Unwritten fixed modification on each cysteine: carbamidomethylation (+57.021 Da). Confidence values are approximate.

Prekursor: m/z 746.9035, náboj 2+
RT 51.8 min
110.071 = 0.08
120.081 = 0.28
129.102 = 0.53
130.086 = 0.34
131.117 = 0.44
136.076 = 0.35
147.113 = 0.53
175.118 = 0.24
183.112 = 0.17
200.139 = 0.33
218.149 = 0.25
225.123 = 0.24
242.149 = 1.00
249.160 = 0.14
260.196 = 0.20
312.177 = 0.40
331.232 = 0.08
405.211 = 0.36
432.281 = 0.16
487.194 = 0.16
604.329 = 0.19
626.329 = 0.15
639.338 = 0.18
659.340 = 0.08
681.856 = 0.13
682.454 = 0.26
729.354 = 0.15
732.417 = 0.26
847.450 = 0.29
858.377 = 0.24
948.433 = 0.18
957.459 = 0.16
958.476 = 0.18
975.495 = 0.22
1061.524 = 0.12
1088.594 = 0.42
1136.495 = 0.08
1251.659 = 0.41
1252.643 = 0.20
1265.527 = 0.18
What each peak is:
129.102  y1-H2O
130.086  y1-NH3
136.076  imm(Y)
147.113  y1
225.123  b2-NH3
242.149  b2
260.196  y2
331.232  y3
405.211  b3
432.281  y4
604.329  y6
626.329  y11++
732.417  y7
847.450  y8
958.476  y9-NH3
1061.524  b9
1088.594  y10
1251.659  y11
Proposed peptide: LQYLQDKGDTAIK
Assignment confidence: 0.99
Chemical formula: C66H109N17O22 | Monoisotopic mass: 1491.7933 Da | Mass error: -0.6 ppm | Matched intensity: 56% | Bond coverage: 9 of 12 | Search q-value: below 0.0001 | Source protein: Ras GTPase-activating-like protein IQGAP1,Ras GTPase-activating-like protein IQGAP3,Ras GTPase-activating-like protein IQGAP2 (MEDL_30399, A0A8S3S8P5) | Protein positions: 590-602 | Organism: Mytilus edulis | Observed mass: 1491.792 Da | Residues whose order the peaks leave open: L1-Q2, L4-Q5, G8-D9

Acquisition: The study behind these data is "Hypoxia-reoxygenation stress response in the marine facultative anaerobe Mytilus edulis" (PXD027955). Sample from Mytilus edulis. Experimental condition: material: digestive gland mitochondria; extract: phosphoprotein enrichment; treatment: hypoxia-reoxygenation (10 min anoxia, 15 min reoxygenation). Digestion enzyme: trypsin. Spectra were acquired on Q Exactive.